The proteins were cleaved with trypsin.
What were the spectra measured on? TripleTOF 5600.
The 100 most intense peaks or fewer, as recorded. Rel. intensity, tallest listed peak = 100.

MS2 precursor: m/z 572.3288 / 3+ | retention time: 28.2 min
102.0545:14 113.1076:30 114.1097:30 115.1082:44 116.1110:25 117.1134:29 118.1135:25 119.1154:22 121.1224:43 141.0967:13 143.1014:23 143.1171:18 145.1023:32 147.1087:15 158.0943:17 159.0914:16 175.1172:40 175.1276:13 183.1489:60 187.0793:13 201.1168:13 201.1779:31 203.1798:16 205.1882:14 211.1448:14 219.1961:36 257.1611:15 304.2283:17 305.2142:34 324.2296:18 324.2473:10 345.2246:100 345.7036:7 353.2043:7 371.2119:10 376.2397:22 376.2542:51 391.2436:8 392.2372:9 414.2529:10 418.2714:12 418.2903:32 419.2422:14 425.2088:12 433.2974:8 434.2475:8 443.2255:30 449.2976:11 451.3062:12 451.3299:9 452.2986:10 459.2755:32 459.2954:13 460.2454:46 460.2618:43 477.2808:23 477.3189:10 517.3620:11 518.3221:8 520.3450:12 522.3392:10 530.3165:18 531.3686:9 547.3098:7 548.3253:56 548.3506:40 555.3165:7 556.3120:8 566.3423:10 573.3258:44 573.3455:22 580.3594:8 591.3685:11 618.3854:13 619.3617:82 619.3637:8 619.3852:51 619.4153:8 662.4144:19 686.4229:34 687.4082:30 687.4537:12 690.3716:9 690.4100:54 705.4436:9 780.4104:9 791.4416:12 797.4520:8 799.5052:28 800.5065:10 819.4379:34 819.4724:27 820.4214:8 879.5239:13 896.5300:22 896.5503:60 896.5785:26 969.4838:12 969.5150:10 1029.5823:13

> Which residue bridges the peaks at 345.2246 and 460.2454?
Gap 115.0208: asparagine (N) with deamidation, residue mass 115.0269.

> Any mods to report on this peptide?
Yes. Mods: an iTRAQ 8-plex tag on the N-terminus and deamidation on N11.

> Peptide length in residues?
The peptide is 14 residues long.

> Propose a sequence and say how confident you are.
- [iTRAQ8plex]-ATAAAEPLLLN[Deamidated]AVR 99%

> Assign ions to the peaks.
m/z 175.1172: y1
m/z 345.2246: y3
m/z 460.2454: y4
m/z 686.4229: y6
m/z 799.5052: y7
m/z 896.5503: y8
m/z 376.2542: b1
m/z 477.2808: b2
m/z 548.3253: b3
m/z 619.3637: b4
m/z 690.4100: b5
m/z 819.4379: b6
m/z 1029.5823: b8
m/z 158.0943: y1-NH3
m/z 257.1611: y2-NH3
m/z 443.2255: y4-NH3
m/z 556.3120: y5-NH3
m/z 879.5239: y8-NH3
m/z 459.2954: b2-H2O
m/z 530.3165: b3-H2O
m/z 449.2976: a2
m/z 520.3450: a3
m/z 591.3685: a4
m/z 662.4144: a5
m/z 791.4416: a6
m/z 566.3423: precursor-H2O³⁺
m/z 324.2296: PLL internal
m/z 102.0545: imm E
m/z 305.2142: cleaved tag
m/z 113.1076: reporter ion
m/z 114.1097: reporter ion
m/z 115.1082: reporter ion
m/z 116.1110: reporter ion
m/z 117.1134: reporter ion
m/z 118.1135: reporter ion
m/z 119.1154: reporter ion
m/z 121.1224: reporter ion
m/z 800.5065: y7 iso1

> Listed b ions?
b1, b2, b3, b4, b5, b6 and b8.

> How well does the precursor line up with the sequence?
The calculated m/z is 572.3383, so the error is -16.7 ppm.

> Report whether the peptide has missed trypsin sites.
No missed cleavages.